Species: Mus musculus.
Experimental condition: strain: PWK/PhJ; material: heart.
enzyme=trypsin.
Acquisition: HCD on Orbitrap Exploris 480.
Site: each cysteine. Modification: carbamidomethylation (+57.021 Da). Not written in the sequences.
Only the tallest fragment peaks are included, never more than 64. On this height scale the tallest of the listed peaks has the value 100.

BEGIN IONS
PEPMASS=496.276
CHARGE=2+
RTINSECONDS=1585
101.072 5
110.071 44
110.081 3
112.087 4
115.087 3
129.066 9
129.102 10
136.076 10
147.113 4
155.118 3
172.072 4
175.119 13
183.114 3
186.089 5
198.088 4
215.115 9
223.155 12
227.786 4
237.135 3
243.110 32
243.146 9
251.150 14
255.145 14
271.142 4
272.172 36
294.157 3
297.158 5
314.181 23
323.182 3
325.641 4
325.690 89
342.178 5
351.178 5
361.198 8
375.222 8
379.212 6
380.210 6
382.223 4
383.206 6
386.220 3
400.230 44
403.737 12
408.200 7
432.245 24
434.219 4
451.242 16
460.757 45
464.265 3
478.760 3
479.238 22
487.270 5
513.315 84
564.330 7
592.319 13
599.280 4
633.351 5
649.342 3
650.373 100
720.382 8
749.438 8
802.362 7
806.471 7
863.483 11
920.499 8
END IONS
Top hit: QGRSPYKR
Estimated confidence: 50%
Other candidates: nothing close
Measured neutral mass: 990.537 Da
Assigned peaks: 175.119 = y1 +R | 650.373 = y5 | 325.690 = y5 2+ | 806.471 = y6 +R | 403.737 = y6 2+ | 863.483 = y7 +G | 432.245 = y7 2+ | 186.089 = b2 +QG | 215.115 = b4 2+ +RS | 633.351 = y5-NH3 | 101.072 = a1 | 487.270 = p-H2O 2+ | 112.087 = imm. R-NH3 | 136.076 = imm. Y